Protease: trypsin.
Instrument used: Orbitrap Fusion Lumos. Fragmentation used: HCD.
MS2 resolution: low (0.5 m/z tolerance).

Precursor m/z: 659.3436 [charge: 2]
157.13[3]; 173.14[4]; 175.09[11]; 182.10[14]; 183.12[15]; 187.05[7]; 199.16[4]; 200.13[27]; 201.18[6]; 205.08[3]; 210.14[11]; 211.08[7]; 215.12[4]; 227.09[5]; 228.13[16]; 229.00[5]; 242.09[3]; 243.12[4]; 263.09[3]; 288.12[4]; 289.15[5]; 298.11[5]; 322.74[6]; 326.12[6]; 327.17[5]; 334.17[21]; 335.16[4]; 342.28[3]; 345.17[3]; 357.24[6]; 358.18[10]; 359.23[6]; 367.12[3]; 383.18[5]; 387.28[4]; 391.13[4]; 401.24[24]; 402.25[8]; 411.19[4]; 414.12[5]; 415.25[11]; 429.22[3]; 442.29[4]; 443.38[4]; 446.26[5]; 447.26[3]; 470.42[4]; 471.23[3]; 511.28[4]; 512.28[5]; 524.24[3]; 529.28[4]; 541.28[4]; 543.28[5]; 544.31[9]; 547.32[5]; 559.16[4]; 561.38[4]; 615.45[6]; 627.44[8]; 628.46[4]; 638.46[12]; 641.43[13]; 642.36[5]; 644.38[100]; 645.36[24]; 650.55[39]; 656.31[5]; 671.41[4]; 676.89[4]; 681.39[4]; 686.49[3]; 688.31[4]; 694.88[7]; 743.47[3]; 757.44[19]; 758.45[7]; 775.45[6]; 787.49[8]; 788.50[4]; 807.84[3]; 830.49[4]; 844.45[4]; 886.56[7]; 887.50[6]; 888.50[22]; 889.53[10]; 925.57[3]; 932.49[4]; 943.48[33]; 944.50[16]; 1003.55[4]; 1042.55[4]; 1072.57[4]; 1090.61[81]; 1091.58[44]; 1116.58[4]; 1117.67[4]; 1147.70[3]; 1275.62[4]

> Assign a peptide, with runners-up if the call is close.
  QVFGEIPGVTDR (confidence 0.99)

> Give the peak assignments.
175.09 = y1, 391.13 = y3, 547.32 = y5, 644.38 = y6, 757.44 = y7, 886.56 = y8, 943.48 = y9, 1090.61 = y10, 228.13 = b2, 561.38 = b5, 157.13 = y1-H2O, 529.28 = y5-H2O, 925.57 = y9-H2O, 1072.57 = y10-H2O, 210.14 = b2-H2O, 357.24 = b3-H2O, 358.18 = b3-NH3, 414.12 = b4-H2O, 415.25 = b4-NH3, 543.28 = b5-H2O, 544.31 = b5-NH3, 656.31 = b6-H2O, 200.13 = a2, 650.55 = precursor-H2O++, 645.36 = y6 13C, 758.45 = y7 13C, 944.50 = y9 13C, 1091.58 = y10 13C

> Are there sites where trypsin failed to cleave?
No.

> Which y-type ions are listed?
y1, y3, y5, y6, y7, y8, y9 and y10.

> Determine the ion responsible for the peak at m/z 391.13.
Identity of m/z 391.13: y3 - the last 3 residues (TDR), charge 1+.